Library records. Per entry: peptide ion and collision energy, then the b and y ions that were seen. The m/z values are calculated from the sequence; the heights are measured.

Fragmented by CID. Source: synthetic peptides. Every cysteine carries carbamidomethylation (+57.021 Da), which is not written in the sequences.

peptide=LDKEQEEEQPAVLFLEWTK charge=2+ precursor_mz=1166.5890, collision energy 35
```text
357.213:0.8 = b3
434.240:8.6 = y3
486.256:6.4 = b4
563.282:8.5 = y4
565.254:0.7 = b9(2+)
602.342:0.4 = y10(2+)
614.314:4.1 = b5
649.299:0.3 = b11(2+)
666.372:0.1 = y11(2+)
676.366:11.0 = y5
730.893:0.3 = y12(2+)
743.357:9.5 = b6
755.375:1.6 = b13(2+)
795.414:0.2 = y13(2+)
823.435:22.8 = y6
828.909:0.6 = b14(2+)
872.400:9.5 = b7
885.451:1.6 = b15(2+)
923.965:1.0 = y15(2+)
936.519:40.8 = y7
949.973:1.1 = b16(2+)
988.486:0.7 = y16(2+)
1001.442:17.8 = b8
1035.587:9.8 = y8
1093.536:6.2 = b18(2+)
1106.625:4.0 = y9
1110.047:1.8 = y18(2+)
1129.501:49.6 = b9
1203.677:100.0 = y10
1226.554:1.4 = b10
1297.591:6.0 = b11
1331.736:22.8 = y11
1396.659:21.4 = b12
1460.778:18.3 = y12
1509.743:13.4 = b13
1589.821:18.8 = y13
1656.812:7.8 = b14
1718.864:9.7 = y14
1769.896:6.4 = b15
1846.922:4.3 = y15
1898.938:7.1 = b16
1975.965:3.2 = y16
```

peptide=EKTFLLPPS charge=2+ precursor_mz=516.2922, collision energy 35
```text
203.103:5.8 = y2
258.145:0.5 = b2
300.155:100.0 = y3
359.193:0.5 = b3
413.239:13.1 = y4
415.245:0.3 = b7(2+)
451.771:0.2 = y8(2+)
463.771:1.7 = b8(2+)
506.261:1.6 = b4
526.324:0.4 = y5
619.345:5.6 = b5
673.392:0.8 = y6
732.429:32.0 = b6
774.440:9.4 = y7
829.482:1.7 = b7
902.535:0.1 = y8
926.535:0.1 = b8
```

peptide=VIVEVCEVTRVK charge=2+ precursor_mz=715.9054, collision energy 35
```text
213.160:6.2 = b2
246.181:5.3 = y2
312.228:6.8 = b3
366.224:1.4 = y6(2+)
402.282:12.7 = y3
441.271:22.5 = b4
446.239:4.6 = y7(2+)
503.330:21.3 = y4
540.339:11.5 = b5
560.295:26.0 = y9(2+)
593.318:14.6 = b10(2+)
602.398:23.9 = y5
609.829:100.0 = y10(2+)
666.371:20.1 = y11(2+)
700.370:6.2 = b6
731.441:16.8 = y6
829.412:7.0 = b7
891.472:70.9 = y7
928.481:4.5 = b8
990.540:33.2 = y8
1029.529:2.8 = b9
1119.583:23.9 = y9
1185.630:17.0 = b10
1218.651:26.8 = y10
1284.698:19.0 = b11
1331.735:0.5 = y11
```

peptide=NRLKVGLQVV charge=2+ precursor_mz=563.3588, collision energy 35
```text
217.155:2.3 = y2
271.151:11.1 = b2
306.203:0.6 = b5(2+)
334.714:2.9 = b6(2+)
345.213:3.6 = y3
384.235:16.2 = b3
391.256:5.5 = b7(2+)
455.285:23.8 = b8(2+)
458.297:1.7 = y4
504.819:100.0 = b9(2+)
506.337:3.0 = y9(2+)
512.330:26.3 = b4
515.319:1.3 = y5
611.399:32.5 = b5
614.387:5.0 = y6
668.420:5.0 = b6
742.482:2.7 = y7
781.504:23.9 = b7
855.566:4.5 = y8
909.563:8.3 = b8
1008.631:0.7 = b9
1011.667:0.1 = y9
```

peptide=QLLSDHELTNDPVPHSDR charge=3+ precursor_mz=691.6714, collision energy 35
```text
242.150:1.3 = b2
257.622:2.5 = y4(2+)
290.146:1.2 = y2
306.148:37.6 = y5(2+)
347.680:0.2 = b6(2+)
355.234:3.0 = b3
355.683:3.0 = y6(2+)
377.178:8.1 = y3
404.209:51.5 = y7(2+)
412.201:0.8 = b7(2+)
442.266:0.5 = b4
461.723:3.5 = y8(2+)
514.237:5.6 = y4
518.744:4.2 = y9(2+)
519.267:4.2 = b9(2+)
557.293:1.3 = b5
569.268:3.9 = y10(2+)
576.288:0.7 = b10(2+)
611.290:100.0 = y5
625.810:14.2 = y11(2+)
633.802:6.7 = b11(2+)
682.328:13.0 = b12(2+)
710.358:6.5 = y6
731.862:4.0 = b13(2+)
758.861:11.7 = y13(2+)
780.389:0.5 = b14(2+)
807.411:27.7 = y7
816.374:3.0 = y14(2+)
823.394:2.0 = b7
859.890:10.1 = y15(2+)
892.434:1.0 = b16(2+)
916.432:19.8 = y16(2+)
922.438:4.7 = y8
936.479:1.4 = b8
949.948:2.5 = b17(2+)
972.974:0.2 = y17(2+)
1036.481:2.6 = y9
1037.526:2.7 = b9
1137.528:2.3 = y10
1151.569:1.2 = b10
1250.612:17.7 = y11
1266.596:8.0 = b11
1363.649:0.1 = b12
1379.655:0.2 = y12
1462.717:2.6 = b13
```

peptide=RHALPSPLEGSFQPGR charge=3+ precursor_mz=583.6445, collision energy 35
```text
165.100:0.1 = y3(2+)
175.119:1.9 = y1
183.106:9.4 = b3(2+)
229.130:0.8 = y4(2+)
232.140:0.8 = y2
288.174:0.9 = b5(2+)
294.167:2.6 = b2
302.664:2.3 = y5(2+)
329.193:48.8 = y3
331.690:2.7 = b6(2+)
346.180:1.3 = y6(2+)
365.204:8.0 = b3
380.217:5.2 = b7(2+)
436.759:29.3 = b8(2+)
439.212:5.9 = y8(2+)
457.252:24.5 = y4
478.288:29.8 = b4
495.754:1.2 = y9(2+)
501.280:59.1 = b9(2+)
529.791:28.7 = b10(2+)
544.280:30.8 = y10(2+)
573.307:36.5 = b11(2+)
575.341:8.3 = b5
604.320:23.2 = y5
636.323:25.1 = y12(2+)
646.841:19.6 = b12(2+)
662.373:23.7 = b6
691.352:14.8 = y6
692.865:8.8 = y13(2+)
710.870:100.0 = b13(2+)
728.383:2.3 = y14(2+)
748.374:50.6 = y7
759.397:2.0 = b14(2+)
759.426:2.0 = b7
787.907:3.8 = b15(2+)
796.913:1.6 = y15(2+)
872.510:9.1 = b8
877.416:16.8 = y8
990.500:1.8 = y9
1001.553:3.8 = b9
1058.574:1.5 = b10
1087.553:1.3 = y10
1145.606:0.8 = b11
1174.585:0.4 = y11
1292.675:0.7 = b12
1420.733:0.1 = b13
```

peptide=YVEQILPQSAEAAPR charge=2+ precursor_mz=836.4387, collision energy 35
```text
263.139:0.6 = b2
272.172:3.0 = y2
343.209:3.8 = y3
351.182:0.1 = y7(2+)
392.182:1.6 = b3
414.246:2.2 = y4
415.212:0.1 = y8(2+)
463.738:0.8 = y9(2+)
520.240:4.4 = b4
520.280:4.4 = y10(2+)
543.289:4.1 = y5
576.822:0.1 = y11(2+)
614.326:2.0 = y6
633.324:17.6 = b5
640.852:1.4 = y12(2+)
701.358:5.8 = y7
705.373:3.8 = y13(2+)
746.408:38.2 = b6
754.907:0.1 = y14(2+)
829.416:0.5 = y8
843.461:0.1 = b7
926.469:100.0 = y9
971.520:1.8 = b8
1039.553:43.4 = y10
1058.552:1.3 = b9
1129.589:2.9 = b10
1152.637:8.2 = y11
1258.631:2.3 = b11
1280.696:2.6 = y12
1329.668:5.9 = b12
1400.706:10.5 = b13
1409.738:0.9 = y13
1497.758:0.4 = b14
```

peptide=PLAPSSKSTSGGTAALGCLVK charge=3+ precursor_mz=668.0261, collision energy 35
```text
211.144:7.3 = b2
246.181:0.7 = y2
260.152:0.1 = y4(2+)
282.181:15.7 = b3
341.200:0.2 = b7(2+)
345.204:0.3 = y6(2+)
359.265:0.5 = y3
379.234:0.5 = b4
380.723:0.3 = y7(2+)
416.241:0.5 = y8(2+)
435.240:0.3 = b9(2+)
466.266:1.5 = b5
478.756:0.6 = b10(2+)
495.276:0.4 = y10(2+)
519.296:3.8 = y4
553.298:1.4 = b6
567.303:0.3 = y12(2+)
576.317:22.8 = y5
586.301:4.0 = b13(2+)
621.820:5.6 = b14(2+)
657.338:1.8 = b15(2+)
661.343:0.1 = y14(2+)
681.393:1.4 = b7
689.401:12.9 = y6
713.880:6.0 = b16(2+)
725.390:1.1 = y15(2+)
742.391:2.7 = b17(2+)
760.439:18.9 = y7
768.425:1.9 = b8
768.906:1.9 = y16(2+)
812.422:2.3 = y17(2+)
822.406:1.5 = b18(2+)
831.476:10.3 = y8
860.949:100.0 = y18(2+)
869.473:2.3 = b9
878.949:3.6 = b19(2+)
896.467:75.3 = y19(2+)
928.483:14.9 = b20(2+)
932.523:2.1 = y9
953.009:9.5 = y20(2+)
956.505:1.3 = b10
989.545:2.1 = y10
1013.526:0.8 = b11
1046.566:2.3 = y11
1070.548:1.0 = b12
1133.598:1.2 = y12
1171.595:0.7 = b13
1234.646:0.5 = y13
1242.632:0.2 = b14
1313.670:0.3 = b15
1321.678:1.1 = y14
1426.754:0.1 = b16
1449.773:0.1 = y15
1536.805:0.1 = y16
1623.837:0.1 = y17
```

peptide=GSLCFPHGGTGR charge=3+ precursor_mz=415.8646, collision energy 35
```text
145.061:5.6 = b2
167.098:0.1 = y3(2+)
175.119:0.3 = y1
258.145:3.1 = b3
292.649:28.3 = y6(2+)
333.188:0.2 = y3
341.175:9.0 = y7(2+)
390.210:1.4 = y4
400.181:3.3 = b7(2+)
414.709:0.8 = y8(2+)
447.231:2.3 = y5
457.203:0.2 = b9(2+)
494.725:100.0 = y9(2+)
536.237:0.2 = b11(2+)
551.267:60.6 = y10(2+)
565.244:1.4 = b5
584.290:0.6 = y6
594.783:0.2 = y11(2+)
662.297:0.3 = b6
681.343:1.3 = y7
828.411:0.2 = y8
```

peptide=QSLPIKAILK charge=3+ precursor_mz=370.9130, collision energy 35
```text
147.113:6.6 = y1
187.144:0.4 = y3(2+)
216.098:0.8 = b2
222.663:1.0 = y4(2+)
260.197:4.4 = y2
286.710:9.2 = y5(2+)
334.211:0.2 = b6(2+)
343.252:8.0 = y6(2+)
369.729:0.1 = b7(2+)
373.281:2.6 = y3
391.779:100.0 = y7(2+)
426.235:7.1 = b4
426.271:7.1 = b8(2+)
444.318:19.3 = y4
448.321:7.3 = y8(2+)
482.813:11.7 = b9(2+)
491.837:12.1 = y9(2+)
539.319:2.4 = b5
572.413:6.4 = y5
667.414:0.2 = b6
685.497:0.4 = y6
738.451:0.1 = b7
782.550:0.5 = y7
851.535:0.3 = b8
```